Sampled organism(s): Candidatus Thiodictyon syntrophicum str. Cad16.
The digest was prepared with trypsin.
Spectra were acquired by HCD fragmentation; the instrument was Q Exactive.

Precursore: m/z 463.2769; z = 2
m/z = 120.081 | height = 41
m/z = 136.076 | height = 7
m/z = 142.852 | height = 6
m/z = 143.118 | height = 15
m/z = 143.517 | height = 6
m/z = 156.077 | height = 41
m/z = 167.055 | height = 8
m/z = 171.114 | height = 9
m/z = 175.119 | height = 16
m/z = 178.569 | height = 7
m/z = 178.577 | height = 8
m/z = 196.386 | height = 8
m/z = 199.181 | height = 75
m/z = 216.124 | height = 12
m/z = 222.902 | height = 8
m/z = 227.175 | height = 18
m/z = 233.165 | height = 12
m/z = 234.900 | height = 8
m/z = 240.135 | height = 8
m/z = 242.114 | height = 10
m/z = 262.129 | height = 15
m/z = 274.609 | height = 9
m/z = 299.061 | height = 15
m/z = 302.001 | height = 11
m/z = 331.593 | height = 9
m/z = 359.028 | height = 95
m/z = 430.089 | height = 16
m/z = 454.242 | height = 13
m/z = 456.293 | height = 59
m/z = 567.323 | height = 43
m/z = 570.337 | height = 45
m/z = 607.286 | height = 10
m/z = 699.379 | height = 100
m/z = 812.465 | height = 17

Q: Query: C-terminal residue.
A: R, arginine.

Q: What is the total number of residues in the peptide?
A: Number of residues: 8.

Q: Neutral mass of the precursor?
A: 924.539 Da, obtained as 2 × (m/z − 1.00728).

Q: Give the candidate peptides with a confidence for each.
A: LLENPAIR
Reliability: 0.99

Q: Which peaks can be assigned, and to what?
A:
175.12	y1
199.18	a2
227.18	b2
456.29	y4
570.34	y5
699.38	y6
812.47	y7

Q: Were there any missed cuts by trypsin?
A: No.

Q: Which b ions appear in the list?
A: b2.

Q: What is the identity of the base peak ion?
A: That peak, m/z 699.379, is y6: the last 6 residues (ENPAIR), charge 1+.